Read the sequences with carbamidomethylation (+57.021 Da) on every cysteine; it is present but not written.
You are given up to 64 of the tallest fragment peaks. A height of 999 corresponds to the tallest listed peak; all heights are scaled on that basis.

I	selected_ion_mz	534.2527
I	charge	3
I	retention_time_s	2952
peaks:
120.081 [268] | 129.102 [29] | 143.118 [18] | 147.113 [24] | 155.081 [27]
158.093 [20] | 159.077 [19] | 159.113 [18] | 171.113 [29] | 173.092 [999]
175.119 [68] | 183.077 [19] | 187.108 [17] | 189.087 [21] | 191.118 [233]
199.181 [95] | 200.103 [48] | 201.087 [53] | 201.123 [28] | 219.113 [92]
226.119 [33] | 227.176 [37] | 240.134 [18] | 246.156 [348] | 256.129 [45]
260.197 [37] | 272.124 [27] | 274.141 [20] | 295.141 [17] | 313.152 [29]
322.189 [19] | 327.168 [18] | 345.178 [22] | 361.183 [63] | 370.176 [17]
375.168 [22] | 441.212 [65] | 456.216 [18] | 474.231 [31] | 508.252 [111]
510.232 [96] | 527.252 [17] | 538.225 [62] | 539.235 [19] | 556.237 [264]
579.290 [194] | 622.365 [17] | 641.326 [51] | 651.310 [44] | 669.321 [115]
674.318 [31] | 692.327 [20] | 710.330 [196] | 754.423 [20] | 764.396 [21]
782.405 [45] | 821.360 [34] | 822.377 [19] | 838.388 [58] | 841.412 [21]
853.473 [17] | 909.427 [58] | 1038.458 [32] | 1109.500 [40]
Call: AFSSVAEAQMAFDAR (confidence 99%)
Modifications: none
Chemical formula: C69H105N19O23S
Calculated monoisotopic mass: 1599.7351 Da
Error: +0.7 ppm
Share of listed intensity explained: 69%
Cleavages seen: 10 of 14
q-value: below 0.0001
Protein: DNA-directed RNA polymerase subunit beta' (rpoC, Q0RRS9)
Position in protein: 601-615
Order not fixed by the main ion series: A1-F2, S3-V5, A6-E7
Matched peaks: 175.119 y1, 246.156 y2, 361.183 y3, 508.252 y4, 579.290 y5, 710.330 y6, 838.388 y7, 909.427 y8, 1109.500 y10, 219.113 b2, 692.327 b7, 158.093 y1-NH3, 821.360 y7-NH3, 375.168 b4-H2O, 474.231 b5-H2O, 674.318 b7-H2O, 191.118 a2, 143.118 int. VA-CO, 159.113 int. SV-CO, 171.113 int. VA, 173.092 int. AE-CO, 183.077 int. AE-H2O, 187.108 int. SV, 200.103 int. AQ, 201.087 int. AE, 256.129 int. SSV-H2O, 272.124 int. AEA, 274.141 int. SSV, 345.178 int. SSVA, 120.081 imm. F

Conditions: Taxon: Frankia alni ACN14a. Cleaved with trypsin. Note that the instrument was Q Exactive.